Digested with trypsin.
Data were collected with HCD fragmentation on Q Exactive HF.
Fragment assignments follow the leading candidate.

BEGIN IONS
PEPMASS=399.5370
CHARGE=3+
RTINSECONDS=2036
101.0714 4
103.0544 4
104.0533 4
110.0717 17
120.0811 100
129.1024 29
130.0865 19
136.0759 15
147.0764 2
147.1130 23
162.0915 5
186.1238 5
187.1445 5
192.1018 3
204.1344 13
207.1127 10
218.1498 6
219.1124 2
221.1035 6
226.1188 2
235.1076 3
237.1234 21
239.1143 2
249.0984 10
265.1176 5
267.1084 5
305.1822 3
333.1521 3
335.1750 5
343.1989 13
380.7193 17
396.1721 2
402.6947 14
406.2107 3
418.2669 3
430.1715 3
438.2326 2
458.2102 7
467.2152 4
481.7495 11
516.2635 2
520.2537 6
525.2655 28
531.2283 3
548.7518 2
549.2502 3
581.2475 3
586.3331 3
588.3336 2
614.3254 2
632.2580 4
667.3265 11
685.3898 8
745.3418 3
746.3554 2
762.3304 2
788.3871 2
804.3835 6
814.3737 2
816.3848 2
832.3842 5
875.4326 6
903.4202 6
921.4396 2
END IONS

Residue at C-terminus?
K (lysine).

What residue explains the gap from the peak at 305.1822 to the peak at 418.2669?
The difference is 113.0847, which corresponds to leucine or isoleucine (L/I), residue mass 113.0841.

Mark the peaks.
120.08 [imm(F)], 129.10 [y1-H2O], 130.09 [y1-NH3], 147.11 [y1], 207.11 [a2], 218.15 [y2], 235.11 [b2], 305.18 [y3], 380.72 [y7++], 418.27 [y4], 438.23 [y8++], 481.75 [y9++], 516.26 [y5-NH3], 525.27 [y10++]

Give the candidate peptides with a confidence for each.
FSSDARDLSAK (very high)

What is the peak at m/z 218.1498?
Peak at m/z 218.1498, assigned y2: the last 2 residues (AK), charge 1+.